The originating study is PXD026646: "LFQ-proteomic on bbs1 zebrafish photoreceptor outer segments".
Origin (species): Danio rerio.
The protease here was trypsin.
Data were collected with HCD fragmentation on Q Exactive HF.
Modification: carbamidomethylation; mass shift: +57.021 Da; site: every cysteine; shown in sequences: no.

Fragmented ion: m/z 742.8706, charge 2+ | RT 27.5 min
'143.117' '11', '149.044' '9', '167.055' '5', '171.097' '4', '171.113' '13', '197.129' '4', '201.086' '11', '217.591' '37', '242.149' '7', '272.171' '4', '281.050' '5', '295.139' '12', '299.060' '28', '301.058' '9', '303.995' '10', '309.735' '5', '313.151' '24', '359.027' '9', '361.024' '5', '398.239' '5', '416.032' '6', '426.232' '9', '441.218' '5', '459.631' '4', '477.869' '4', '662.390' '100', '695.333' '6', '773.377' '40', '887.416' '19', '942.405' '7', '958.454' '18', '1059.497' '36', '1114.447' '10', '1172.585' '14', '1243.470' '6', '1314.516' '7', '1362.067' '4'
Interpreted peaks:
272.171 y2 +PR
773.377 y7
887.416 y8 +N
958.454 y9 +A
1059.497 y10 +T
1172.585 y11 +I
313.151 b3 +PSQ
426.232 b4 +I
295.139 b3-H2O
695.333 b7-NH3
398.239 a4
Leading candidate: PSQITANPSETSPR
How sure: probable
Intensity explained: 37%
Organism: Danio rerio
Neutral mass: 1483.727 Da